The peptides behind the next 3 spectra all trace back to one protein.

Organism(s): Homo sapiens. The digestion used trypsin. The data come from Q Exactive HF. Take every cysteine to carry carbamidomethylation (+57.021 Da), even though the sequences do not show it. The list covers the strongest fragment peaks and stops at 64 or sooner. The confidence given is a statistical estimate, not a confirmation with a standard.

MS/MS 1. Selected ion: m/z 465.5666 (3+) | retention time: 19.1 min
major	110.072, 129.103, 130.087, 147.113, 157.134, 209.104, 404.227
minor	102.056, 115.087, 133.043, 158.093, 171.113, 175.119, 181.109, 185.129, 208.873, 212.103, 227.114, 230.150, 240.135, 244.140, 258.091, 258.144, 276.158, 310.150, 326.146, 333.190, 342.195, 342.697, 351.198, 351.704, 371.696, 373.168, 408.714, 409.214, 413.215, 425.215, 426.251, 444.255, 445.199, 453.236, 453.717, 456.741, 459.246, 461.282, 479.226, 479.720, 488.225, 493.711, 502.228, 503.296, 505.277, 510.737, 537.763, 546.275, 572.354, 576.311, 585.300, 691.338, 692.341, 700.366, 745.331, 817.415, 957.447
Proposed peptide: HATKPCPNNVEK (prob. 0.99)
Annotated peaks: 129.103 y1-H2O, 110.072 imm(H), 209.104 b2, 130.087 y1-NH3, 147.113 y1, 510.737 b9 2+, 502.228 b9-NH3 2+, 700.366 y6, 102.056 imm(E), 258.144 y2-H2O, 445.199 b8-NH3 2+, 957.447 y8, 181.109 a2, 453.717 b8 2+, 276.158 y2, 326.146 internal-PNN, 310.150 b3, 585.300 y5-H2O, 133.043 imm(C(cam)), 425.215 internal-PNNV, 479.226 y8 2+
Likely interfering peptide: SRVTKEDATAGTR, charge 3, m/z 464.58; its peaks: 175.119 y1, 244.140 b2, 333.190 y3, 404.227 y4, 444.255 b4, 505.277 y5, 572.354 b5, 576.311 y6, 691.338 y7

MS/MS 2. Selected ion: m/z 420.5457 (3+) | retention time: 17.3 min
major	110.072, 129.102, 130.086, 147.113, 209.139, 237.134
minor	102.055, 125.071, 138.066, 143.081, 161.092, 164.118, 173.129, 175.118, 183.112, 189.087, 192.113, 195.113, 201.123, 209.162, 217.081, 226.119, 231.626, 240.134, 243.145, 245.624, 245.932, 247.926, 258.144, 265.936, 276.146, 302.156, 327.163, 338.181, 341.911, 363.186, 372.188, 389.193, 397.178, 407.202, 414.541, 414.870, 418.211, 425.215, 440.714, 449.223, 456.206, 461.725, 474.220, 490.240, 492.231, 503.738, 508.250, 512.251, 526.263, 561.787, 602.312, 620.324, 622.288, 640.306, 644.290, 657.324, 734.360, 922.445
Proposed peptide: HVTSTNKESEK (prob. 0.99)
Annotated peaks: 110.072 imm(H), 129.102 y1-H2O, 209.139 a2, 237.134 b2, 130.086 y1-NH3, 147.113 y1, 492.231 y4, 363.186 y3, 474.220 y4-H2O, 414.870 parent-NH3 3+, 620.324 y5, 338.181 b3, 407.202 b4-H2O, 102.055 imm(E), 508.250 b5-H2O, 189.087 internal-TS, 258.144 y2-H2O, 425.215 b4, 512.251 y9 2+, 503.738 y9-NH3 2+, 161.092 internal-TS-CO, 173.129 internal-VT-CO, 302.156 y5-NH3 2+, 201.123 internal-VT, 922.445 y8, 734.360 y6, 440.714 b8-NH3 2+, 622.288 b6-H2O, 526.263 b5, 243.145 internal-NK, 183.112 internal-VT-H2O, 217.081 internal-ES, 418.211 y7 2+, 414.541 parent-H2O 3+, 372.188 internal-NKE, 602.312 y5-H2O, 640.306 b6, 561.787 y10 2+, 461.725 y8 2+, 449.223 b8 2+

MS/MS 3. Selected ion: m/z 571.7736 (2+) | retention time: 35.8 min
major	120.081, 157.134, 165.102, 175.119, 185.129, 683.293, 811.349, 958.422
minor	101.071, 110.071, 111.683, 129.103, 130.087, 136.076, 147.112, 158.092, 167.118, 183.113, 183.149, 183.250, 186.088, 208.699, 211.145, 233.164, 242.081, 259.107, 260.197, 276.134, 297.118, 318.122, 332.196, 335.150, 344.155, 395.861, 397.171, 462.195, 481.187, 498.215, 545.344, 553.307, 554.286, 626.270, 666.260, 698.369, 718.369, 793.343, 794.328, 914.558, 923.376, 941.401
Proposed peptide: AIFQGQYCR (prob. 0.99)
Annotated peaks: 683.293 y5, 120.081 imm(F), 157.134 a2, 958.422 y7, 175.119 y1, 811.349 y6, 185.129 b2, 794.328 y6-NH3, 276.134 internal-FQ, 498.215 y3, 335.150 y2, 136.076 imm(Y), 318.122 y2-NH3, 626.270 y4, 481.187 y3-NH3, 101.071 imm(Q), 158.092 y1-NH3, 666.260 y5-NH3, 186.088 internal-QG, 167.118 b2-H2O, 332.196 b3, 941.401 y7-NH3

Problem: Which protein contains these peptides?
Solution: Tubulointerstitial nephritis antigen (TINAG, Q9UJW2).

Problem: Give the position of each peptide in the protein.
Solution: AIFQGQYCR (50-58), HATKPCPNNVEK (333-344), HVTSTNKESEK (394-404).

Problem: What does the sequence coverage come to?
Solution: 7%, that is 32 of 476 residues.